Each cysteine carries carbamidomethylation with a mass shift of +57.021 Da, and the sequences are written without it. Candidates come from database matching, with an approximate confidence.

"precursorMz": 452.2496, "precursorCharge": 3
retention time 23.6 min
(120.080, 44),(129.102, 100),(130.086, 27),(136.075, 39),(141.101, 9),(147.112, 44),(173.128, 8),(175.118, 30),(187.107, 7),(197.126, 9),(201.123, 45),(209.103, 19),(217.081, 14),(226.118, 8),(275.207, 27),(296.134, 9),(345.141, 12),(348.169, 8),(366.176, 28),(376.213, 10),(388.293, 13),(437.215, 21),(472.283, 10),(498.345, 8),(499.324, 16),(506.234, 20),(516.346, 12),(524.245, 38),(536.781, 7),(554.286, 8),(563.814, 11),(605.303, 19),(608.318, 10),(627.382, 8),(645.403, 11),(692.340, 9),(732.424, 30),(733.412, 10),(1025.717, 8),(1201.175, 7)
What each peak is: y(1) +K at 147.112 | y(2) +K at 275.207 | y(3) +I at 388.293 | y(4) +Q at 516.346 | y(6) +SE at 732.424 | y(10)²⁺ at 563.814 | y(10)³⁺ at 376.213 | b(3) +DIH at 366.176 | b(4) +A at 437.215 | b(5) +S at 524.245 | y(1)-H2O at 129.102 | y(1)-NH3 at 130.086 | y(4)-NH3 at 499.324 | y(5)-H2O at 627.382 | b(3)-H2O at 348.169 | b(5)-H2O at 506.234 | b(6)-H2O at 605.303 | b(7)-H2O at 692.340 | a(2) at 201.123 | internal SV at 187.107 | internal HA at 209.103 | internal SE at 217.081 | internal HAS at 296.134 | internal SEQ at 345.141
Peptide matches:
* DIHASVSEQIKK | 0.99
Mods: none
Calculated mass: 1353.7252 Da
Matched intensity: 71%
Bond coverage: 9 of 11
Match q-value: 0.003
Residues whose order the peaks leave open: D1-I2, S7-E8

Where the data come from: Recorded for this sample: organism: Meandrina meandrites; material: coral nubbin (tissue with skeleton). The digest was prepared with trypsin. Instrument for these spectra: Orbitrap Fusion Lumos.